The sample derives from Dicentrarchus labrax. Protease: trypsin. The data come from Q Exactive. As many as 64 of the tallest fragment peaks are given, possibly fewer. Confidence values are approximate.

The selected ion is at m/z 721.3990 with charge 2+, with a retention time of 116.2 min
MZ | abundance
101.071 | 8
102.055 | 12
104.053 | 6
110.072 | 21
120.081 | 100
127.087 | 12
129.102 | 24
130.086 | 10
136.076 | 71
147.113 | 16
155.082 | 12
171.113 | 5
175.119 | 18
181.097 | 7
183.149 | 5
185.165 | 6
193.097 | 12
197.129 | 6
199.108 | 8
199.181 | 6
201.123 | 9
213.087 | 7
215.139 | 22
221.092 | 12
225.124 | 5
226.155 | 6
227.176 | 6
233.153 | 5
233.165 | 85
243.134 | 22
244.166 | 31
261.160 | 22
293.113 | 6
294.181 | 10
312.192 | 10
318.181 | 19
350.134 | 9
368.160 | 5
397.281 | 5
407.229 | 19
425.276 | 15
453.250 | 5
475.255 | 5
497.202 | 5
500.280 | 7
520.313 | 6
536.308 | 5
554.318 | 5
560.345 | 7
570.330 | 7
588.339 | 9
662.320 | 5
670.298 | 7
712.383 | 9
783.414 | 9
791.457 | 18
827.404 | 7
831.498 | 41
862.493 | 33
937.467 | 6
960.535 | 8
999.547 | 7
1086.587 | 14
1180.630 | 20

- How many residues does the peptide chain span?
  The peptide has 12 residues.

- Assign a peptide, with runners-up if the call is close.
  ELLSHAGFWLLR (confidence 90%)

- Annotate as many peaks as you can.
  120.081 immonium F | 862.493 y7 | 215.139 a2 | 243.134 b2 | 110.072 immonium H | 791.457 y6 | 175.119 y1 | 1086.587 y9 | 102.055 a1 | 999.547 y8 | 500.280 y8^2 | 225.124 b2-H2O
Further peaks fit a co-eluting peptide: LFGYEPTILYPK [z=2] - 147.113 y1 | 244.166 y2 | 261.160 b2 | 318.181 b3 | 407.229 y3 | 520.313 y4 | 831.498 y7 | 960.535 y8 | 1180.630 y10